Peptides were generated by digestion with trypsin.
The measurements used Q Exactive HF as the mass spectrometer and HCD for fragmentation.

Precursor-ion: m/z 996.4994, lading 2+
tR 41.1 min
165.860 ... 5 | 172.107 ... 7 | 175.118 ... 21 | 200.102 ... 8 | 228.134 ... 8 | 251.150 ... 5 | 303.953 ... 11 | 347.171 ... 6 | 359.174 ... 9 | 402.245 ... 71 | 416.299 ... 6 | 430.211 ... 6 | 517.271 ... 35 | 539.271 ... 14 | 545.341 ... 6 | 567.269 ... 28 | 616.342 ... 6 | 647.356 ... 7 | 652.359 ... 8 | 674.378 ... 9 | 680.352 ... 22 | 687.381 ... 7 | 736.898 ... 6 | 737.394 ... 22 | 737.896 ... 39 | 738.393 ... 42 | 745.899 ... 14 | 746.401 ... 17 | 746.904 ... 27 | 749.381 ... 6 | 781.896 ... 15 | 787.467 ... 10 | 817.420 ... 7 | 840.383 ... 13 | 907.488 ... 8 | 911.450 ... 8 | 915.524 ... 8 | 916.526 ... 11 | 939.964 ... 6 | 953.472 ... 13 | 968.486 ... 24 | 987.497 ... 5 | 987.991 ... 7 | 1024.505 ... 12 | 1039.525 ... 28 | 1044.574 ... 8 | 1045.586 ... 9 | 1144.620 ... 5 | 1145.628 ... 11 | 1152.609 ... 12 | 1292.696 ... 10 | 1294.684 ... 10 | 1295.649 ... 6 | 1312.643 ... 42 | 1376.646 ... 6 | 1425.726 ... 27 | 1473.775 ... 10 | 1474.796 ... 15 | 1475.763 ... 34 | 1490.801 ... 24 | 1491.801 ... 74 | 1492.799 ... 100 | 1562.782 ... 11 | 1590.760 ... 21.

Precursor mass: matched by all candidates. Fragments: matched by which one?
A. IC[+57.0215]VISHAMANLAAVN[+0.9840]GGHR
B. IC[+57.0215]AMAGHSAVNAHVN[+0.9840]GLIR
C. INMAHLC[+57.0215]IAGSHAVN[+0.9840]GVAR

The answer is C, INMAHLC[+57.0215]IAGSHAVN[+0.9840]GVAR. Matches among the b and y ions: 2 for A, 2 for B and 24 for C.

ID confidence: 99%
Ion assignments: y1 +R (175.118); y4 +GVA (402.245); y5 +N[+0.9840] (517.271); y6 +V (616.342); y7 +A (687.381); y10 +GSH (968.486); y11 +A (1039.525); y12 +I (1152.609); y13 +C[+57.0215] (1312.643); y14 +L (1425.726); y15 +H (1562.782); y15++ (781.896); y16++ +A (817.420); y18++ +NM (939.964); b2 +IN (228.134); b3 +M (359.174); b4 +A (430.211); b5 +H (567.269); b6 +L (680.352); b7 +C[+57.0215] (840.383); b8 +I (953.472); b9 +A (1024.505); b13 (1376.646); b15 +VN[+0.9840] (1590.760); a5 (539.271); a6 (652.359); parent-H2O++ (987.497); parent-NH3++ (987.991); internal HL (251.150)